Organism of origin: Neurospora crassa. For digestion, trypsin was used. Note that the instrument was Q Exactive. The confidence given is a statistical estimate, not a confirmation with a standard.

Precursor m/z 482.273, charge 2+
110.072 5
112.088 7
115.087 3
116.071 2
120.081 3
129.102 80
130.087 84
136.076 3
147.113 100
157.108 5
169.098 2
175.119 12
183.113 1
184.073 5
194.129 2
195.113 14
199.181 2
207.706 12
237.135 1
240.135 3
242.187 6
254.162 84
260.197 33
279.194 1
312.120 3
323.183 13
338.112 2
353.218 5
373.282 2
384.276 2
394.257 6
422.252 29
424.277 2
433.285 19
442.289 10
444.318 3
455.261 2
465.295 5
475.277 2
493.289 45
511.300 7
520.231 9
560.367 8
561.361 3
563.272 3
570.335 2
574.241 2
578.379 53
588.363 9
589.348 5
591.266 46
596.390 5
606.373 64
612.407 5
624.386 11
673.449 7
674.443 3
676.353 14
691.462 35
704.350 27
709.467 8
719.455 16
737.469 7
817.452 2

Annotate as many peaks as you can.
y1 = 147.113; y2 = 260.197; y3 = 373.282; y4 = 444.318; b2 = 254.162; b4 = 520.231; b5 = 591.266; b6 = 704.350; y1-18 = 129.102; y1-17 = 130.087; y2-18 = 242.187; y6-98 = 612.407; y7-98 = 709.467; b2-17 = 237.135; b3-98 = 323.183; b4-98 = 422.252; b5-98 = 493.289; b5-17 = 574.241; b6-98 = 606.373; b7-98 = 719.455; a5 = 563.272; a6 = 676.353; parent-98^2 = 433.285; int(S(ph)VA) = 338.112; immonium R-17 = 112.088

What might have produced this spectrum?
RPS(ph)VAIIK - 99%

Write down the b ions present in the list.
b2, b4, b5 and b6.

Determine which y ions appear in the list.
y1, y2, y3 and y4.

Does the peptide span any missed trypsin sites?
Missed cleavages: none.

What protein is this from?
Translation initiation factor eIF2B subunit delta (NCU01468, Q7RXW3), residues 116 to 123.